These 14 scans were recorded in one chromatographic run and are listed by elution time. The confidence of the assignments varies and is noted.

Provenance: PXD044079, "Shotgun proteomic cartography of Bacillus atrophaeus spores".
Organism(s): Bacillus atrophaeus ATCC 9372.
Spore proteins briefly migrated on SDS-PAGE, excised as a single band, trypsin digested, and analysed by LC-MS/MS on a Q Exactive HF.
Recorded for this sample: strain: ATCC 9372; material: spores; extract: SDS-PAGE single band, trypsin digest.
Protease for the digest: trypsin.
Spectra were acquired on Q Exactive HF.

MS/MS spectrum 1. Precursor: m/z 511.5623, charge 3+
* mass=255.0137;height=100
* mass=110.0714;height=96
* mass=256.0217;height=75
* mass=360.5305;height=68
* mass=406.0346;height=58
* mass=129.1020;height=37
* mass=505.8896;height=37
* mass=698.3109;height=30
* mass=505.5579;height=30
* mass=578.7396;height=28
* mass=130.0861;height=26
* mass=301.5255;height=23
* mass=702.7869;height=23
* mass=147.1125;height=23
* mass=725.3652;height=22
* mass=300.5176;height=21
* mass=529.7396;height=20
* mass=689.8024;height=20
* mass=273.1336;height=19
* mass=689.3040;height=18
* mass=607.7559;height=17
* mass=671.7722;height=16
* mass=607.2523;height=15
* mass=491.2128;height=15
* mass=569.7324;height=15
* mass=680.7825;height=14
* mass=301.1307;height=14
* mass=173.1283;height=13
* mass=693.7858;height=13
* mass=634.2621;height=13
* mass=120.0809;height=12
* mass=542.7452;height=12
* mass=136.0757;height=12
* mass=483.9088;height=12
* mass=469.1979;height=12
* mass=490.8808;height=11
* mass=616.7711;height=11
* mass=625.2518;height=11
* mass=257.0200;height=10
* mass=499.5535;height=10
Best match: none found

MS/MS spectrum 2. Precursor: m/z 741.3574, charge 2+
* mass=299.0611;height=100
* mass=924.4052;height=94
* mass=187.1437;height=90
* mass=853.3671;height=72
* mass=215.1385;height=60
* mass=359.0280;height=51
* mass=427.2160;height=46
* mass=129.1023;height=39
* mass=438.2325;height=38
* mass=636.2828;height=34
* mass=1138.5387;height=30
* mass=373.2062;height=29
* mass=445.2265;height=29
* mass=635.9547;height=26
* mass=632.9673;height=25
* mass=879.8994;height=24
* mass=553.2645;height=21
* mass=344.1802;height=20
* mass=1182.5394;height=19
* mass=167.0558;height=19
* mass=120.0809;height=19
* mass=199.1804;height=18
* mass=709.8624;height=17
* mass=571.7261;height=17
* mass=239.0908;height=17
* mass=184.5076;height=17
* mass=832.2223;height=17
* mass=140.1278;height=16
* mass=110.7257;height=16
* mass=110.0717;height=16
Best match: TLETIAGENN(deam)GSFK
ID confidence: high, 98%
Modified residues: deamidation on N10
Error: -2.9 ppm
Protein's organism: Bacillus atrophaeus
Assigned peaks: y(4) = 438.2325 | y(5) = 553.2645 | y(8) = 853.3671 | y(9) = 924.4052 | y(11) = 1138.5387 | b(2) = 215.1385 | b(3) = 344.1802 | b(4) = 445.2265 | y(1)-H2O = 129.1023 | b(4)-H2O = 427.2160 | a(2) = 187.1437 | immonium F = 120.0809

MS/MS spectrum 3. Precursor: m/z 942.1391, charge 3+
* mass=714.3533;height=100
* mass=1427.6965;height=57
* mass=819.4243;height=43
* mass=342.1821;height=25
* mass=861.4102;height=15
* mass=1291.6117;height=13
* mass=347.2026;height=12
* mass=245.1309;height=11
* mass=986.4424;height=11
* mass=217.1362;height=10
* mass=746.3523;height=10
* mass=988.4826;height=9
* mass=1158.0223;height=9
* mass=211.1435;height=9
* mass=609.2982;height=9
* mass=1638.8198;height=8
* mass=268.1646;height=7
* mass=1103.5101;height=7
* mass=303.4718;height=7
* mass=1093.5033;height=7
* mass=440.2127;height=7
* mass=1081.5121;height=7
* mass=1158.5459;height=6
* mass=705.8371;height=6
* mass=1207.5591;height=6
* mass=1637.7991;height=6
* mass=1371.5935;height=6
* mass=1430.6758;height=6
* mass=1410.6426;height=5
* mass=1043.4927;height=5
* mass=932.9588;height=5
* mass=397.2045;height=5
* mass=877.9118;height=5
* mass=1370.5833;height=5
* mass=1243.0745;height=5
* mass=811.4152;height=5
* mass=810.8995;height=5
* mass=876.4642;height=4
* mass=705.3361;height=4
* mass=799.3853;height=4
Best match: KLPAVETLGC(cam)ASIIC(cam)SDKTGTMTQNK as its M+1 isotope
ID confidence: fairly high, 90%
Modified residues: carbamidomethylation on C10 and carbamidomethylation on C15
Protein's organism: Bacillus atrophaeus
Assigned peaks: y(12) = 1370.5833 | y(16)^2 = 877.9118 | y(18)^2 = 986.4424 | y(20)^2 = 1093.5033 | y(21)^2 = 1158.0223 | y(22)^2 = 1207.5591 | y(23)^2 = 1243.0745 | y(24)^2 = 1291.6117 | b(22)-H2O^2 = 1158.5459 | y(12) iso1 = 1371.5935

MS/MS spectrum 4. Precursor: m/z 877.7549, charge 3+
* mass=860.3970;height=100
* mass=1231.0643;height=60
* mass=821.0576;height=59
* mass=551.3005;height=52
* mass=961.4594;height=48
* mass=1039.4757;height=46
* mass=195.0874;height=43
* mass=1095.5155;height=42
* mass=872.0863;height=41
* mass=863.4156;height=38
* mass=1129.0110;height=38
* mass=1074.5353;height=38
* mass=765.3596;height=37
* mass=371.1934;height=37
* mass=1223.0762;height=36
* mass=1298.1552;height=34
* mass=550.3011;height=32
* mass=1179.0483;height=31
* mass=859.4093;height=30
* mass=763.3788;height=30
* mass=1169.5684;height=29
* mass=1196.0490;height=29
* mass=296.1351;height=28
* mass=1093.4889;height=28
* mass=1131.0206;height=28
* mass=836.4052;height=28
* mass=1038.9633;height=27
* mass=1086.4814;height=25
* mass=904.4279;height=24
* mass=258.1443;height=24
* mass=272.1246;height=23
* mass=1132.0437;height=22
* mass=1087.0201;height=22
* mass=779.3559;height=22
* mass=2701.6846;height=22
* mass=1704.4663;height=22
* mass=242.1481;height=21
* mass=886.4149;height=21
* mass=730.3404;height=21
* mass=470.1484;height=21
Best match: AVAEALAEAKDTYSVIGGGDSAAAVEK and a calcium ion in place of two protons (+37.947 Da), position not fixed by the fragments
ID confidence: low, 40%
Assigned peaks: y(10) = 904.4279 | y(11) = 961.4594 | y(12) = 1074.5353 | y(21)^2 = 1038.9633 | y(22)^2 = 1095.5155 | y(23)^2 = 1131.0206 | y(25)^2 = 1231.0643 | b(3) = 242.1481 | b(4) = 371.1934 | b(15)^2 = 779.3559 | b(23)^2 = 1093.4889 | b(24)^2 = 1129.0110 | y(2)-H2O = 258.1443 | y(10)-H2O = 886.4149 | prec-NH3^3 = 872.0863 | internal-AEA = 272.1246

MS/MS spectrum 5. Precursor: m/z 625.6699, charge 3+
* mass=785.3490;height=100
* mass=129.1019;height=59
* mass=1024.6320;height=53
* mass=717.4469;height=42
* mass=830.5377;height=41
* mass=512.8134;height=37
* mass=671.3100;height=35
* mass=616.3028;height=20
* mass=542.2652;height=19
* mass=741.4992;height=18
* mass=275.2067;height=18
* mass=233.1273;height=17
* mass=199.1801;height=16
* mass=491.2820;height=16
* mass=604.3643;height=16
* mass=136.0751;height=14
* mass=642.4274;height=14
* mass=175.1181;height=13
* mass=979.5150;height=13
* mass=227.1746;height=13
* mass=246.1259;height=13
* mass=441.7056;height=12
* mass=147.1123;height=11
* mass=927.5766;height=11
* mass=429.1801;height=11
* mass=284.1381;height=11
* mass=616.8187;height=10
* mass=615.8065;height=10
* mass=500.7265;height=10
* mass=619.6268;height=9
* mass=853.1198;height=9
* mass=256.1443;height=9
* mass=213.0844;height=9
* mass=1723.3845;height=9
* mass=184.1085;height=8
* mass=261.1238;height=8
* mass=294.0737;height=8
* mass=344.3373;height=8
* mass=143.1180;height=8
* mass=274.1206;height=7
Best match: M(ox)E(-h2o)AVLENPYILITDKK
ID confidence: medium, 80%
Lower-ranked matches: M(ox)EAVLE(-h2o)NPYILITDKK - very low, 5%
Protein's organism: Bacillus atrophaeus
Assigned peaks (best match): y(1) = 147.1123 | y(2) = 275.2067 | y(4) = 491.2820 | y(5) = 604.3643 | y(6) = 717.4469 | y(7) = 830.5377 | b(4) = 429.1801 | b(5) = 542.2652 | b(6) = 671.3100 | b(7) = 785.3490 | y(1)-H2O = 129.1019 | internal-IL-CO = 199.1801 | internal-IL = 227.1746 | internal-PY-CO = 233.1273 | internal-PY = 261.1238 | immonium Y = 136.0751

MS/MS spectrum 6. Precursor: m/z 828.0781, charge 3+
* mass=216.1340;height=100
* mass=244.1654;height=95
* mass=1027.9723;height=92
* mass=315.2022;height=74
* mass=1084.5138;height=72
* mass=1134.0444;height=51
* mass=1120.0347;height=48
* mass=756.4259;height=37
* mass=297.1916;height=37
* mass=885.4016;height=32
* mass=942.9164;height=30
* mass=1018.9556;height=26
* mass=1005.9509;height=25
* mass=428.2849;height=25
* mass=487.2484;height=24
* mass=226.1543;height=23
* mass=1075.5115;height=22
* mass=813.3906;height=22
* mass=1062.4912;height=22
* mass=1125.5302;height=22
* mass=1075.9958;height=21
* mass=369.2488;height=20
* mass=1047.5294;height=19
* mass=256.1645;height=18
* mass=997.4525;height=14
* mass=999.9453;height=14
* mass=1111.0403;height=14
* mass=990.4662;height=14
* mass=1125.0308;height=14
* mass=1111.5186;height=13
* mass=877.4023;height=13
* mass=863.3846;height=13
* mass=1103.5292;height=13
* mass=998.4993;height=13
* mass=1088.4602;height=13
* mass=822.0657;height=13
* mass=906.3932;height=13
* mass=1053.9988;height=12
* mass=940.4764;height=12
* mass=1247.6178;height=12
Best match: SKVIGIDLGTTNSC(cam)VAVLEGGEPK plus a calcium ion in place of two protons (+37.947 Da), site not determined
ID confidence: low, 40%
Assigned peaks: y(2) = 244.1654 | y(5) = 487.2484 | y(17)^2 = 885.4016 | y(18)^2 = 942.9164 | y(20)^2 = 1027.9723 | y(21)^2 = 1084.5138 | y(22)^2 = 1134.0444 | b(2) = 216.1340 | b(3) = 315.2022 | b(4) = 428.2849 | b(19)^2 = 998.4993 | b(22)^2 = 1120.0347 | y(2)-H2O = 226.1543 | y(19)-H2O^2 = 990.4662 | y(20)-H2O^2 = 1018.9556 | y(21)-H2O^2 = 1075.5115 | y(21)-NH3^2 = 1075.9958 | y(22)-H2O^2 = 1125.0308 | y(22)-NH3^2 = 1125.5302 | b(3)-H2O = 297.1916 | b(22)-H2O^2 = 1111.0403 | b(22)-NH3^2 = 1111.5186 | prec-H2O^3 = 822.0657

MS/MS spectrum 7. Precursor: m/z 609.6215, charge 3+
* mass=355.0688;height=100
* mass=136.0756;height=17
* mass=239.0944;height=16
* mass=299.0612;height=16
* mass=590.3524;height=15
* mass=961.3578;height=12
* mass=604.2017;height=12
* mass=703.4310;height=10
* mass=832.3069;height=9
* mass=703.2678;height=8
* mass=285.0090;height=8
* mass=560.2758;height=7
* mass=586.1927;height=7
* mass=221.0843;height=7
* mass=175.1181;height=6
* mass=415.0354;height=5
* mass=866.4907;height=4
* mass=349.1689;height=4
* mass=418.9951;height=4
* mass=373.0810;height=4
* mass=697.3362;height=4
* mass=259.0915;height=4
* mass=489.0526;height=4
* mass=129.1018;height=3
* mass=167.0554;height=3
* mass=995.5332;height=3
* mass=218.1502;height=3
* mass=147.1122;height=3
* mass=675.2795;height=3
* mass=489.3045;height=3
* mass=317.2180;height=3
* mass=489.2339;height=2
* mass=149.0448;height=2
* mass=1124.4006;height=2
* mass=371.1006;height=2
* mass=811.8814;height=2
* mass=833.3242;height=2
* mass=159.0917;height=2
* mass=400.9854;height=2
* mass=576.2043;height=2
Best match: M(ox)D(-h2o)NGSTVEEYITTAVAK
ID confidence: very low, 35%
Lower-ranked matches: M(ox)DNGS(-h2o)TVEEYITTAVAK - very low, 25%; M(ox)DNGST(-h2o)VEEYITTAVAK - very low, 20%
Protein's organism: Bacillus atrophaeus
Assigned peaks (best match): y(1) = 147.1122 | y(2) = 218.1502 | y(3) = 317.2180 | y(5) = 489.3045 | y(6) = 590.3524 | y(7) = 703.4310 | y(8) = 866.4907 | y(9) = 995.5332 | b(6) = 604.2017 | b(7) = 703.2678 | b(8) = 832.3069 | b(9) = 961.3578 | b(10) = 1124.4006 | y(1)-H2O = 129.1018 | b(6)-H2O = 586.1927 | a(6) = 576.2043 | immonium Y = 136.0756

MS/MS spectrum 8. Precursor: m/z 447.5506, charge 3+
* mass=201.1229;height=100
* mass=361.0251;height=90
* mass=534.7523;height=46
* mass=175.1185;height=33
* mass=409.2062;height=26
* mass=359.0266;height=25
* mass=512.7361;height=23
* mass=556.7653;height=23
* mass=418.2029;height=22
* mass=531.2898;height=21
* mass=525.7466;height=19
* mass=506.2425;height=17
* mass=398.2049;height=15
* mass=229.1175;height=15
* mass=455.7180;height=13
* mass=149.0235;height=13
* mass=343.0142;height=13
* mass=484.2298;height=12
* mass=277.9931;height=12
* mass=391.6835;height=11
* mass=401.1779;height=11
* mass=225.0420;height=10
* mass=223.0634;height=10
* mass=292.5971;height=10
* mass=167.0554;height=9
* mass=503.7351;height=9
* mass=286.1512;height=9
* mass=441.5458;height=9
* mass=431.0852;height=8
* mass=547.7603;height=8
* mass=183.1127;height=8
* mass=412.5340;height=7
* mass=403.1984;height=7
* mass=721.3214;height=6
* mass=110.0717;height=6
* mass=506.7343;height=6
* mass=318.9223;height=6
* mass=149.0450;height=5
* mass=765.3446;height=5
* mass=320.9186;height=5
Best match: DLTTDLIINER plus a calcium ion in place of two protons (+37.947 Da), site not determined
ID confidence: fairly high, 90%
Protein's organism: Bacillus atrophaeus
Assigned peaks: y(1) = 175.1185 | y(3) = 418.2029 | y(4) = 531.2898 | y(7)^2 = 455.7180 | y(8)^2 = 506.2425 | y(9)^2 = 556.7653 | y(10)^3 = 409.2062 | b(2) = 229.1175 | y(2)-H2O = 286.1512 | y(3)-NH3 = 401.1779 | y(9)-H2O^2 = 547.7603 | a(2) = 201.1229 | prec-H2O^3 = 441.5458

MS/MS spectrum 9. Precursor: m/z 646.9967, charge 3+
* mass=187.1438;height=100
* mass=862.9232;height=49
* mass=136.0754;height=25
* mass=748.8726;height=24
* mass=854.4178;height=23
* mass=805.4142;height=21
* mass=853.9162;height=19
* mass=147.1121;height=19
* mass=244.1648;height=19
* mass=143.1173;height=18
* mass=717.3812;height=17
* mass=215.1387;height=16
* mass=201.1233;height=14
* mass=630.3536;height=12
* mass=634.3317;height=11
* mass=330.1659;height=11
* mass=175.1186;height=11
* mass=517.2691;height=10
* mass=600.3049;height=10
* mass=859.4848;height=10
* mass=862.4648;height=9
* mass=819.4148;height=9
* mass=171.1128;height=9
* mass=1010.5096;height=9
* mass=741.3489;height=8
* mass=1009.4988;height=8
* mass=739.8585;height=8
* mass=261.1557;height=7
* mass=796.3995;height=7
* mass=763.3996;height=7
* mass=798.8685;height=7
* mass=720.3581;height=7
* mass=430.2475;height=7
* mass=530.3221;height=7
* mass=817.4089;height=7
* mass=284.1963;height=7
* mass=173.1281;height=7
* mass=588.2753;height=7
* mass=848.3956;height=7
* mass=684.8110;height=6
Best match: TLDIGGDKELPYLELPK + a calcium ion in place of two protons (+37.947 Da) (site open)
ID confidence: fairly high, 90%
Protein's organism: Bacillus atrophaeus
Assigned peaks: y(1) = 147.1121 | y(2) = 244.1648 | y(7) = 859.4848 | y(7)^2 = 430.2475 | y(10)^2 = 634.3317 | y(12)^2 = 720.3581 | y(13)^2 = 748.8726 | y(14)^2 = 805.4142 | y(15)^2 = 862.9232 | b(2) = 215.1387 | b(3) = 330.1659 | y(13)-H2O^2 = 739.8585 | y(14)-H2O^2 = 796.3995 | y(15)-H2O^2 = 853.9162 | y(15)-NH3^2 = 854.4178 | a(2) = 187.1438 | internal-IG-CO = 143.1173 | internal-IG = 171.1128 | immonium Y = 136.0754

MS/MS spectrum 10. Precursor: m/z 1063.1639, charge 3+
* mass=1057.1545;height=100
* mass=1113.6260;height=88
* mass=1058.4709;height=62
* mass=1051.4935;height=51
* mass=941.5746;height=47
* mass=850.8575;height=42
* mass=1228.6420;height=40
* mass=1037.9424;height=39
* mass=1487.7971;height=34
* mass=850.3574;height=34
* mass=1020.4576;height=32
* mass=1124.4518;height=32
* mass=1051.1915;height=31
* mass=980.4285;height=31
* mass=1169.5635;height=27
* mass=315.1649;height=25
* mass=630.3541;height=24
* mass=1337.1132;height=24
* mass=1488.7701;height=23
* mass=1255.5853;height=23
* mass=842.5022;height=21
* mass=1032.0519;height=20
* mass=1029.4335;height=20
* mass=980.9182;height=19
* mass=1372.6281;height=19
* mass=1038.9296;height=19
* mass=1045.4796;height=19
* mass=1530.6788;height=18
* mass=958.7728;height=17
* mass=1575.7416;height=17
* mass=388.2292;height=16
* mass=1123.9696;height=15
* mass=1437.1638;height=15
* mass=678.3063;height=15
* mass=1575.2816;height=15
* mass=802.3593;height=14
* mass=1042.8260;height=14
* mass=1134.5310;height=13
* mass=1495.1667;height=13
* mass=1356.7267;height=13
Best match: KADEAYGDAVQAQISDMKDGDVLVLENVR with a calcium ion in place of two protons (+37.947 Da); the site is not settled
ID confidence: fairly high, 90%
Protein's organism: Bacillus atrophaeus
Assigned peaks: y(3) = 388.2292 | y(5) = 630.3541 | y(7) = 842.5022 | y(8) = 941.5746 | y(10) = 1113.6260 | y(11) = 1228.6420 | y(12) = 1356.7267 | y(13) = 1487.7971 | y(21)^2 = 1169.5635 | y(23)^2 = 1255.5853 | y(24)^2 = 1337.1132 | y(25)^2 = 1372.6281 | y(26)^2 = 1437.1638 | b(3) = 315.1649 | b(6) = 678.3063 | b(8) = 850.3574 | b(10) = 1020.4576 | b(16)^2 = 850.8575 | b(18)^2 = 980.4285 | b(19)^2 = 1037.9424 | b(21)^2 = 1123.9696 | b(15)-NH3 = 1530.6788 | b(19)-NH3^2 = 1029.4335 | prec-H2O^3 = 1057.1545

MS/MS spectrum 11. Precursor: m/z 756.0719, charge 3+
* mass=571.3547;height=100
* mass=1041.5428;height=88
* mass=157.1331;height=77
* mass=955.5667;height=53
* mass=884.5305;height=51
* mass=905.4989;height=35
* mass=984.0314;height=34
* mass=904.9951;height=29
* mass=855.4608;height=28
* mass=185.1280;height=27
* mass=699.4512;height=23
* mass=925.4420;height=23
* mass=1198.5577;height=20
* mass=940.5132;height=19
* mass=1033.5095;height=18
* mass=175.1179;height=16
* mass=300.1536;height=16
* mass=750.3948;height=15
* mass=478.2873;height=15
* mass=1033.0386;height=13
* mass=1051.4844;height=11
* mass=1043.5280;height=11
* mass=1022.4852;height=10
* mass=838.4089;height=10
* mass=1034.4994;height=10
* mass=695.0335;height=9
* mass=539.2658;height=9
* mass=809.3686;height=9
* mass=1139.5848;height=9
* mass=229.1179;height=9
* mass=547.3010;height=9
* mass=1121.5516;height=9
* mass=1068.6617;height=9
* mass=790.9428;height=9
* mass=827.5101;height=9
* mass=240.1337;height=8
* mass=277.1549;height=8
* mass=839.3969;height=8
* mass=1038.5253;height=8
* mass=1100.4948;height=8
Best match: AIDSAVEELTFIAGQKPVVTR + a sodium ion in place of a proton (+21.982 Da) (site open)
ID confidence: fairly high, 90%
Protein's organism: Bacillus atrophaeus
Assigned peaks: y(1) = 175.1179 | y(5) = 571.3547 | y(6) = 699.4512 | y(7) = 827.5101 | y(8) = 884.5305 | y(9) = 955.5667 | y(9)^2 = 478.2873 | y(14)^2 = 790.9428 | y(15)^2 = 855.4608 | y(16)^2 = 904.9951 | y(17)^2 = 940.5132 | y(18)^2 = 984.0314 | y(19)^2 = 1041.5428 | b(2) = 185.1280 | b(3) = 300.1536 | b(10) = 1051.4844 | b(11) = 1198.5577 | y(19)-NH3^2 = 1033.0386 | a(2) = 157.1331 | prec-NH3^3 = 750.3948 | internal-ID = 229.1179 | y(16)^2 iso1 = 905.4989

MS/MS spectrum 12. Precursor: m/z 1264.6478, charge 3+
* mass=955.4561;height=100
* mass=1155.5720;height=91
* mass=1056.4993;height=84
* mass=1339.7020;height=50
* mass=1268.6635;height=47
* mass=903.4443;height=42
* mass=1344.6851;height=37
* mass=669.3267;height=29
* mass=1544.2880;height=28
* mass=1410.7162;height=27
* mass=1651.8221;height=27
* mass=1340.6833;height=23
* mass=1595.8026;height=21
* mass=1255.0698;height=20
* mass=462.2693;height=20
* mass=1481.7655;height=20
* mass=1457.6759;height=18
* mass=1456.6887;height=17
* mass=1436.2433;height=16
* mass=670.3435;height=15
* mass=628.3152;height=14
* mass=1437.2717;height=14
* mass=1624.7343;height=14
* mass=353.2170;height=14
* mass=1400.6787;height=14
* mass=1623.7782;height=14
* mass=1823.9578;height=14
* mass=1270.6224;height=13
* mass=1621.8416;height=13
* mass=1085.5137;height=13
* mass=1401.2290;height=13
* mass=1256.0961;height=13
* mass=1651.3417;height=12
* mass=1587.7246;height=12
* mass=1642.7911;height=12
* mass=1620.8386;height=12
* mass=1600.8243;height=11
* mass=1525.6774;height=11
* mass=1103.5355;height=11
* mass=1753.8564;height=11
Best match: GQVGM(ox)TITDAIGQSVAHTAINLNAAAIVTPTESGHTAR as its M+2 isotope
ID confidence: fairly high, 90%
Modified residues: oxidation on M5
Protein's organism: Bacillus atrophaeus
Assigned peaks: y(6) = 628.3152 | y(9) = 955.4561 | y(10) = 1056.4993 | y(11) = 1155.5720 | y(12) = 1268.6635 | y(13) = 1339.7020 | y(13)^2 = 670.3435 | y(14) = 1410.7162 | y(15) = 1481.7655 | y(16) = 1595.8026 | y(29)^2 = 1436.2433 | y(31)^2 = 1544.2880 | y(32)^2 = 1600.8243 | y(33)^2 = 1651.3417 | b(11) = 1103.5355 | y(18)-NH3^2 = 903.4443 | b(11)-H2O = 1085.5137 | b(13)-H2O = 1270.6224 | b(15)-H2O = 1456.6887 | b(15)-NH3 = 1457.6759

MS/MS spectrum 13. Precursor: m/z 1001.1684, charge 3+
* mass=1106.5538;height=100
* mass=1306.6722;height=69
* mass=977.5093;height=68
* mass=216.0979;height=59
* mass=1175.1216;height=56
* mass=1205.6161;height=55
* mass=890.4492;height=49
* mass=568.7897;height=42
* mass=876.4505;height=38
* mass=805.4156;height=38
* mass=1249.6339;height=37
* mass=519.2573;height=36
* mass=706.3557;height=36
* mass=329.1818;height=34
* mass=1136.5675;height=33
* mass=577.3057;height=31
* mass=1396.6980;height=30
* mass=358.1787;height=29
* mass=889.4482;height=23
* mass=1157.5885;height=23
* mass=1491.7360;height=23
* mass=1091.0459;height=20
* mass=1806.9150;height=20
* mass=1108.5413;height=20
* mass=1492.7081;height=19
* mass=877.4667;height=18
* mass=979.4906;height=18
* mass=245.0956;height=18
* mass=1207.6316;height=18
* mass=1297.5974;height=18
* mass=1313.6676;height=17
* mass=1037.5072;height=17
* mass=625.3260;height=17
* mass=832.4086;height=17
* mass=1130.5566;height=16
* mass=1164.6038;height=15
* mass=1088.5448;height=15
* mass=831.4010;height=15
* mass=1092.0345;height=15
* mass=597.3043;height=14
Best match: M(ox)PITEALHQVLFNGQTVETAVESLMAR
ID confidence: fairly high, 90%
Modified residues: oxidation on M1
Error: -7.2 ppm
Protein's organism: Bacillus atrophaeus
Assigned peaks: y(5) = 577.3057 | y(6) = 706.3557 | y(7) = 805.4156 | y(8) = 876.4505 | y(9) = 977.5093 | y(10) = 1106.5538 | y(11) = 1205.6161 | y(12) = 1306.6722 | y(14) = 1491.7360 | y(22)^2 = 1207.6316 | b(2) = 245.0956 | b(3) = 358.1787 | b(9) = 1037.5072 | b(9)^2 = 519.2573 | b(10) = 1136.5675 | b(10)^2 = 568.7897 | b(11)^2 = 625.3260 | y(10)-H2O = 1088.5448 | y(24)-H2O^2 = 1313.6676 | b(16)-NH3^2 = 890.4492 | internal-QTV = 329.1818

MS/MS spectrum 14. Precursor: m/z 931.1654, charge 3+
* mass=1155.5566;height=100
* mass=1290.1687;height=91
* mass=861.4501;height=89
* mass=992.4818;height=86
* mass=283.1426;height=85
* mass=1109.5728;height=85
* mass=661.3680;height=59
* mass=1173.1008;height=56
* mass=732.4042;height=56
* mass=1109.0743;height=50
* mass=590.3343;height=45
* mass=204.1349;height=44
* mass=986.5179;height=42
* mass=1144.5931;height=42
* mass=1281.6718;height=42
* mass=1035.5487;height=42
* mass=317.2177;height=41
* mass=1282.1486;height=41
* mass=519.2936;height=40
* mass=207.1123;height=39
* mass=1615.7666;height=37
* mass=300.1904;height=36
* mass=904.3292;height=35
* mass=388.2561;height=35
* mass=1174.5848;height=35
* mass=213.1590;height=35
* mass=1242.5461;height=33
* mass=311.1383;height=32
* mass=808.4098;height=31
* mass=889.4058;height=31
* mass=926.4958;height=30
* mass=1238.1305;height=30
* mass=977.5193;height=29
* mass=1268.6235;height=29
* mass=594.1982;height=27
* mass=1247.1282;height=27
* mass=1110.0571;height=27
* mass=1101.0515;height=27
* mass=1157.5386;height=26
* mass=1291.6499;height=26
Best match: LVSFGAFVEILPGVEGLVHISQISNK with a potassium ion in place of a proton (+37.956 Da); the site is not settled
ID confidence: low, 40%
Assigned peaks: y(8) = 926.4958 | y(15)^2 = 808.4098 | y(19)^2 = 1035.5487 | y(20)^2 = 1109.0743 | y(21)^2 = 1144.5931 | y(22)^2 = 1173.1008 | y(24)^2 = 1290.1687 | b(2) = 213.1590 | b(3) = 300.1904 | y(18)-NH3^2 = 977.5193 | y(23)-NH3^2 = 1238.1305 | y(24)-NH3^2 = 1281.6718 | y(20)^2 iso1 = 1109.5728